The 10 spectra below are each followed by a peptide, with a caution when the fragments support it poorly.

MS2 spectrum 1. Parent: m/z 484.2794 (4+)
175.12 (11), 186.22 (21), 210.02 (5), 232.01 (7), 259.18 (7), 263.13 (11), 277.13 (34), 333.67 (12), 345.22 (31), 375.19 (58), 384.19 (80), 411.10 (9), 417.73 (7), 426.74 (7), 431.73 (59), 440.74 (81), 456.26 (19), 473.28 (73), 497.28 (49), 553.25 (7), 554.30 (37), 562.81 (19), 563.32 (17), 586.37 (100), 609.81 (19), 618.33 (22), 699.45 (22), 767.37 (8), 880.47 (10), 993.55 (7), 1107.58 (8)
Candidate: RDSH(cam)LTLLNQLLQGLR (40%); or (cam)-RDSHLTLLNQLLQGLR (20%); or RD(cam)SHLTLLNQLLQGLR (15%)
Positional isomers that this scan does not fully resolve.
Annotation for the leading candidate: y1 (175.12); b4^2 (277.13); b5^2 (333.67); y3 (345.22); b6-18^2 (375.19); b6^2 (384.19); b7-18^2 (431.73); b7^2 (440.74); y4-17 (456.26); y4 (473.28); b8^2 (497.28); b4 (553.25); b9^2 (554.30); y5 (586.37); b10-17^2 (609.81); b10^2 (618.33); y6 (699.45); b6 (767.37); b7 (880.47); b8 (993.55); b9 (1107.58)

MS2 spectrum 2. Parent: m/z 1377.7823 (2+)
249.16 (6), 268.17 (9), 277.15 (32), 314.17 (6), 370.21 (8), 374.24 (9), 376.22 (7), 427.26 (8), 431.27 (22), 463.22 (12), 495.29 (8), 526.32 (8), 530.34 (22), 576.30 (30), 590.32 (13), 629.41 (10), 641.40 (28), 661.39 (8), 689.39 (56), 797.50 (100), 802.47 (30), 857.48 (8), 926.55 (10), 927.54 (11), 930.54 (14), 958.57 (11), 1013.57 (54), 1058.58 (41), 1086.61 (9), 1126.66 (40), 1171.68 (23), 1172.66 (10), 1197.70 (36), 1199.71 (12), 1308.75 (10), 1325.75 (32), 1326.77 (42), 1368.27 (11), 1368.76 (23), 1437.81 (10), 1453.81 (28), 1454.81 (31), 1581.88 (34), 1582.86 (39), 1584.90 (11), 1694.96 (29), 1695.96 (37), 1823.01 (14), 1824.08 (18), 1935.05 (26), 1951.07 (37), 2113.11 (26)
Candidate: IYVAELIQQLQQQALSEPAVVQKR with an M+2 precursor (99%)
Elemental formula: C123H206N34O37 | Bond coverage: 18 of 23 | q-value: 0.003 | Protein's organism: Homo sapiens
Annotation: a2 (249.16); internal PAV (268.17); b2 (277.15); internal AEL (314.17); internal IQQ (370.21); b3 (376.22); internal AELI (427.26); y3 (431.27); internal PAVVQ (495.29); y4 (530.34); b5 (576.30); y5 (629.41); a6 (661.39); b6 (689.39); y7 (797.50); b7 (802.47); y8 (926.55); b8 (930.54); y9 (1013.57); b9 (1058.58); y10 (1126.66); b10 (1171.68); y11 (1197.70); y12 (1325.75); prec-17^2 (1368.27); y13 (1453.81); y13 isotope (1454.81); y14 (1581.88); y15 (1694.96); y15 isotope (1695.96); y16 (1823.01); y17 (1951.07)

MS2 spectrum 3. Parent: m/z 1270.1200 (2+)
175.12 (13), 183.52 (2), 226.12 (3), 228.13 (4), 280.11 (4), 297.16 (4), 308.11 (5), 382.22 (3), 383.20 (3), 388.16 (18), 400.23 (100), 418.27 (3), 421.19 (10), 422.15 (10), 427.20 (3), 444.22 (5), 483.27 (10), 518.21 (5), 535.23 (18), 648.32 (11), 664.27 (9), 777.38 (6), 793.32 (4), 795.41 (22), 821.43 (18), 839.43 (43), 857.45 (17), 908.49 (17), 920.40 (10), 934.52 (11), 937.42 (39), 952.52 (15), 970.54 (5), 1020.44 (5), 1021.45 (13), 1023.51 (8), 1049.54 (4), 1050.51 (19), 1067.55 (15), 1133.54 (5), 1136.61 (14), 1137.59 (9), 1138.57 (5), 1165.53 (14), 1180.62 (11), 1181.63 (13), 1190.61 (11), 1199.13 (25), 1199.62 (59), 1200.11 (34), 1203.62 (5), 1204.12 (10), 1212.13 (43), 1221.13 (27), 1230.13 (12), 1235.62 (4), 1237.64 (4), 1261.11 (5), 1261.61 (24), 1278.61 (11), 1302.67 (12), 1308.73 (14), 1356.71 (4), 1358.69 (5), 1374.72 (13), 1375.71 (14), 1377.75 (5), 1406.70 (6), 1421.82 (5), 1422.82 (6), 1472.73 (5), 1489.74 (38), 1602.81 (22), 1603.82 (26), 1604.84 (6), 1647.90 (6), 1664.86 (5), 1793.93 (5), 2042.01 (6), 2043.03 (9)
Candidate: LNC(cam)FLEQDLKLDIPTGTT(ph)PQR (95%)
Elemental formula: C107H176N29O38PS | Bond coverage: 12 of 20 | Protein's organism: Homo sapiens
Annotation: y1 (175.12); internal PQ (226.12); b2 (228.13); internal C(cam)F-28 (280.11); internal C(cam)F (308.11); y3-18 (382.22); y3-17 (383.20); b3 (388.16); y3 (400.23); internal C(cam)FL (421.19); internal NC(cam)F (422.15); y4-98 (483.27); b4-17 (518.21); b4 (535.23); b5 (648.32); y5-18 (664.27); y8-98 (839.43); y8-17 (920.40); y8 (937.42); y9-98 (952.52); b8 (1020.44); y9 (1050.51); y10-98 (1067.55); b9 (1133.54); y10 (1165.53); y11-98 (1180.62); y11-98 isotope (1181.63); prec-98^2 (1221.13); prec-18^2 (1261.11); b10 (1261.61); y11 (1278.61); y12-98 (1308.73); b11-18 (1356.71); b11 (1374.72); b11 isotope (1375.71); y12 (1406.70); y13-98 (1421.82); y13-98 isotope (1422.82); b12-17 (1472.73); b12 (1489.74); b13 (1602.81); b13 isotope (1603.82); y15-98 (1664.86); y16-98 (1793.93); b18-98 (2042.01)

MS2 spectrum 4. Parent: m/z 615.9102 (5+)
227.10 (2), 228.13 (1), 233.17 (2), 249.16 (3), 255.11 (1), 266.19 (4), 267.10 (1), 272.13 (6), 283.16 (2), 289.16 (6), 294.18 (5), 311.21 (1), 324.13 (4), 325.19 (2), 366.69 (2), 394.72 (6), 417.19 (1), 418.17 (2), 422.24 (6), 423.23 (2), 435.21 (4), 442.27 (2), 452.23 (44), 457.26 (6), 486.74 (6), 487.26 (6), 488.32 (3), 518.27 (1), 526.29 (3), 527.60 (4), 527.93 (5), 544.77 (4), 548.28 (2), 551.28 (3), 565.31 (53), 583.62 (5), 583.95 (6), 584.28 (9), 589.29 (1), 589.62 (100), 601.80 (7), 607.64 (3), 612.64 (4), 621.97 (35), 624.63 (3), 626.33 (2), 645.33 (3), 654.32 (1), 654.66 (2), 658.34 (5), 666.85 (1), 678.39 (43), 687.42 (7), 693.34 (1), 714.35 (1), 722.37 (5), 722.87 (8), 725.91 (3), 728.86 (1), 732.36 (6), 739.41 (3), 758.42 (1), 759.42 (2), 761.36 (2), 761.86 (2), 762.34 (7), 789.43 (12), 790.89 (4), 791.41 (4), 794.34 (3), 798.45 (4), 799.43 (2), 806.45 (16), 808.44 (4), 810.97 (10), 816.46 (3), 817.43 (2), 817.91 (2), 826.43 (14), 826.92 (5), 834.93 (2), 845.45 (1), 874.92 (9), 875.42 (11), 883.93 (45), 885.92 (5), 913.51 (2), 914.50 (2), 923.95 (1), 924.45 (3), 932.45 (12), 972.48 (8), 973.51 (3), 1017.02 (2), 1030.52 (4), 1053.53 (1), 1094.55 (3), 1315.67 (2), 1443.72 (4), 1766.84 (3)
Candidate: unassigned

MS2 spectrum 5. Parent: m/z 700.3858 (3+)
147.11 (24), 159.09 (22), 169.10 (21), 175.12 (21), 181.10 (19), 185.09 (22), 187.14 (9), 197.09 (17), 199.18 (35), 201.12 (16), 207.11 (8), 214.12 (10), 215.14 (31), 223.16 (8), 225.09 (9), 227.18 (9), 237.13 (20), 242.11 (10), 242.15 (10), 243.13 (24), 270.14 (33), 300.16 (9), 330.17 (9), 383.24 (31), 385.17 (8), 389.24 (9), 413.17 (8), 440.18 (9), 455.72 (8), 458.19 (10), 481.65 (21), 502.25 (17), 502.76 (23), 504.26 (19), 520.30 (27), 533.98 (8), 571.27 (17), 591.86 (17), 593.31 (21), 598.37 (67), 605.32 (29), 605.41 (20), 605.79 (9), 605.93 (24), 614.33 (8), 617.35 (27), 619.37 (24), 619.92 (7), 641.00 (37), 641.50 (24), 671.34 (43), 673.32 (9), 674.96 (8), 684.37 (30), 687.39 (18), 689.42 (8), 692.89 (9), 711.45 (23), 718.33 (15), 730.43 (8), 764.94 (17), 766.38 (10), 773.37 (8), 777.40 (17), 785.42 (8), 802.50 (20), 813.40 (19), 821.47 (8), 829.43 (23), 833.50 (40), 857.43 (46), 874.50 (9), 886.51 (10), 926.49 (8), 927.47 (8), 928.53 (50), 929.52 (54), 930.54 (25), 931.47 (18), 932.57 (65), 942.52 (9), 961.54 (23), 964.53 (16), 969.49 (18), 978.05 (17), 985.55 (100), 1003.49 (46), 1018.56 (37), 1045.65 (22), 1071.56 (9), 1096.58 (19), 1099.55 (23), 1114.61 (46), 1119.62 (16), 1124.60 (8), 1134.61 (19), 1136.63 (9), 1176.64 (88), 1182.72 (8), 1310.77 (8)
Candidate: (cam)-SPSELFAQHIVTIVHHVK (80%)
Annotation: y1 (147.11); a2 (214.12); b2 (242.11); internal SEL (330.17); y3 (383.24); b4-18 (440.18); b4 (458.19); y4 (520.30); b5 (571.27); y10^2 (591.86); y5 (619.37); y13^2 (764.94); y14^2 (821.47); y7 (833.50); y16^2 (929.52); y8 (932.57); y17^2 (978.05); y9 (1045.65); y10 (1182.72); y11 (1310.77)

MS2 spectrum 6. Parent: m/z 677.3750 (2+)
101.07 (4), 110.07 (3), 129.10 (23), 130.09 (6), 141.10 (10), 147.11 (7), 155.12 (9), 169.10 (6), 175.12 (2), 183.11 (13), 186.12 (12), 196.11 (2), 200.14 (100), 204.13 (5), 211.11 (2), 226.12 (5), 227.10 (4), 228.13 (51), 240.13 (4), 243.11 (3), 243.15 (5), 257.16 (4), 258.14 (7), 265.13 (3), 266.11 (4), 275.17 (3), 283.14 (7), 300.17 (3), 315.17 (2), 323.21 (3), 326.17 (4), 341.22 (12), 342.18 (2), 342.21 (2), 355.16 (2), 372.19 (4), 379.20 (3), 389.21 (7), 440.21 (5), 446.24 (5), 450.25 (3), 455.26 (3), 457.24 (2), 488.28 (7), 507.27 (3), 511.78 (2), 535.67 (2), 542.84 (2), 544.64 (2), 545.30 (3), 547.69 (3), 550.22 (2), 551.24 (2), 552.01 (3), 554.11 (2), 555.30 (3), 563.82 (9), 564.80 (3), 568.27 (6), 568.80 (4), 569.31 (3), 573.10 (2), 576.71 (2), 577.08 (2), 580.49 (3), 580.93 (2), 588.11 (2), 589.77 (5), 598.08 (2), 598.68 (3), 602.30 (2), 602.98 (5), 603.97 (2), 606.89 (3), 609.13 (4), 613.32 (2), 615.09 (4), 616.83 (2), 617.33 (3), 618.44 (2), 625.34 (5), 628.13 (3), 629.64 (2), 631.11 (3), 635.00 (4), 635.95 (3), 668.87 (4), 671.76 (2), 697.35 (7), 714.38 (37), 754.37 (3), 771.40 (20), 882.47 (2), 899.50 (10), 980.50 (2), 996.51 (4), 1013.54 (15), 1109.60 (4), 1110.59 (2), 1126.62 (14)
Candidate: NILNK(cam)PEVNQK (35%)
Annotation: immonium Q (101.07); y1-18 (129.10); y1-17 (130.09); y1 (147.11); a2 (200.14); b2-17 (211.11); internal PE (227.10); b2 (228.13); internal NQ (243.11); y2-18 (257.16); y2-17 (258.14); y2 (275.17); internal NK(cam) (300.17); b3-18 (323.21); internal PEV (326.17); b3 (341.22); internal VNQ (342.18); y3-17 (372.19); y3 (389.21); internal PEVN (440.21); y7^2 (450.25); b4 (455.26); y4 (488.28); y8^2 (507.27); y9-17^2 (555.30); y9^2 (563.82); internal PEVNQ (568.27); prec-17^2 (668.87); y6-17 (697.35); y6 (714.38); y7-17 (882.47); y7 (899.50); y8-17 (996.51); y8 (1013.54); y9-17 (1109.60); y9 (1126.62)

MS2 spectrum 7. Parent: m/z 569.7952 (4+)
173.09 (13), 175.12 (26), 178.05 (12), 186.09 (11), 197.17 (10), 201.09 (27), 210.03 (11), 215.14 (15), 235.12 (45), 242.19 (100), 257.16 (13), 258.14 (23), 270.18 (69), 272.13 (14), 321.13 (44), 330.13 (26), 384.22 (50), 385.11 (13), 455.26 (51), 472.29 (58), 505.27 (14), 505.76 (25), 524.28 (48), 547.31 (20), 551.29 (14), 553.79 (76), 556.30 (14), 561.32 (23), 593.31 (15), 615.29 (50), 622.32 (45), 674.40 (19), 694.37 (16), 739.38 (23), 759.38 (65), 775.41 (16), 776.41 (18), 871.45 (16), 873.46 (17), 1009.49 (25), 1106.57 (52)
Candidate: (cam)-LVNAC(cam)LAEELPHIHAFEQK (75%)
Annotation: internal AE-28 (173.09); internal NA (186.09); internal AE (201.09); internal PH (235.12); a2 (242.19); y2-18 (257.16); y2-17 (258.14); b2 (270.18); internal AEE (330.13); b3 (384.22); b4 (455.26); y8^2 (505.27); y9^2 (553.79); internal PHIHA (556.30); b5 (615.29); y5 (622.32); y12^2 (739.38); y6 (759.38); y9 (1106.57)

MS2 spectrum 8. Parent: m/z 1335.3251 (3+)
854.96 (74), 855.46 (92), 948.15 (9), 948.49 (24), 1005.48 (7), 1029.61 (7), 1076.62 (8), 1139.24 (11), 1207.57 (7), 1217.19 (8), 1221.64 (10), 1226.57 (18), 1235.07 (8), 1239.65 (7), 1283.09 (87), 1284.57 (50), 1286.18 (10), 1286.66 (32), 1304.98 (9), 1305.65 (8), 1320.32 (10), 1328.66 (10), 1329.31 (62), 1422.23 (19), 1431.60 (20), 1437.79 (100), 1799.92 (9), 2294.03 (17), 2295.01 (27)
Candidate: LC(cam)QGEELQSDRDETGAYLIDRDPTYFGPILNFLR with an M+2 precursor (60%)
Annotation: y14^2 (854.96); y14^2 isotope (855.46); y9 (1076.62); y21^2 (1221.64); b22^2 (1283.09); y22^2 (1286.18); prec-18^3 (1328.66); b12 (1431.60); y12 (1437.79); b20 (2294.03)

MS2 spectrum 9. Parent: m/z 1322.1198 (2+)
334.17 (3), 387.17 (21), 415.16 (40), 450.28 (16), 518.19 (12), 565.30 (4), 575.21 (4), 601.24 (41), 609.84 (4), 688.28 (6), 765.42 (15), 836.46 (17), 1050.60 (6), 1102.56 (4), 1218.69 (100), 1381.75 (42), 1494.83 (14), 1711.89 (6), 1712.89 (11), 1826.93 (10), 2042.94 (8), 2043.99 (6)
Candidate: C(pyrocam)SAIWSEDGC(cam)IYPATIASIDFKR (70%)
Annotation: a4 (387.17); b4 (415.16); y3 (450.28); internal WSED (518.19); y4 (565.30); b5 (601.24); y11^2 (609.84); b6 (688.28); y6 (765.42); y7 (836.46); y9 (1050.60); y11 (1218.69); y12 (1381.75); y13 (1494.83); y15 (1711.89); y15 isotope (1712.89); y16 (1826.93)

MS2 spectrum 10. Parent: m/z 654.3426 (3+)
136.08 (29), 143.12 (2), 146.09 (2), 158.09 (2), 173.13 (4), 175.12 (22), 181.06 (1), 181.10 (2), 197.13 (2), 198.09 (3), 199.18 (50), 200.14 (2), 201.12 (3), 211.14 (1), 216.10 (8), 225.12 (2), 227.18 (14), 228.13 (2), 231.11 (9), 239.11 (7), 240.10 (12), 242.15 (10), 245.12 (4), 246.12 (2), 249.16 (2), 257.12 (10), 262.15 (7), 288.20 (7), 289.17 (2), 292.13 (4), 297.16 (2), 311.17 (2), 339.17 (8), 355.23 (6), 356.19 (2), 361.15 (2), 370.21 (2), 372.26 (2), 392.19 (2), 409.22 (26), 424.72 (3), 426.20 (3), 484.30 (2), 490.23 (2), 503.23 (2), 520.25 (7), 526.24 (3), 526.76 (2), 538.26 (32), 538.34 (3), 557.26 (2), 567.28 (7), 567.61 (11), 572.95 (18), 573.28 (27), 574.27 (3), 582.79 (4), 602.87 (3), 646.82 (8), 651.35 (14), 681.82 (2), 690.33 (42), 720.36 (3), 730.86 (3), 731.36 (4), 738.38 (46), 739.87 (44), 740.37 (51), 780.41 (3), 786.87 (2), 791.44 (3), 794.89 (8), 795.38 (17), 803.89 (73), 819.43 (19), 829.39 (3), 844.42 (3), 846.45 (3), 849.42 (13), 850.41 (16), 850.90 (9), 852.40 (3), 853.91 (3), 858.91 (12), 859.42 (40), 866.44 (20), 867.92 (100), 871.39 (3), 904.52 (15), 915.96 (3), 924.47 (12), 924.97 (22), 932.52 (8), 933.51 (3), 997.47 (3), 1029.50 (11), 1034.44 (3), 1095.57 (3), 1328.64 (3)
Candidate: unidentified

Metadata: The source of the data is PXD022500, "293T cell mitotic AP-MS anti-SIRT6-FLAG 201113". Organism of origin: Homo sapiens. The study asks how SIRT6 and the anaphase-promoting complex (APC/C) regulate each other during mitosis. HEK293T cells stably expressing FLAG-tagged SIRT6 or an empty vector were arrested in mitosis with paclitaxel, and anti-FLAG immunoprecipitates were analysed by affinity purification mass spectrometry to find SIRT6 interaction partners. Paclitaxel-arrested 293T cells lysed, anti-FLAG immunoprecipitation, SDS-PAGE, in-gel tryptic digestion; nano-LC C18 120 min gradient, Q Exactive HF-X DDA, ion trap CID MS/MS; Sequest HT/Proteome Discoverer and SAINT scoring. Experimental condition: strain: HEK293T; material: cells; treatment: paclitaxel (mitotic arrest); time: mitosis; medium: DMEM with 10% fetal bovine serum; extract: anti-FLAG immunoprecipitation, in-gel digest. Proteolysis: trypsin. Peptide fragmentation: HCD.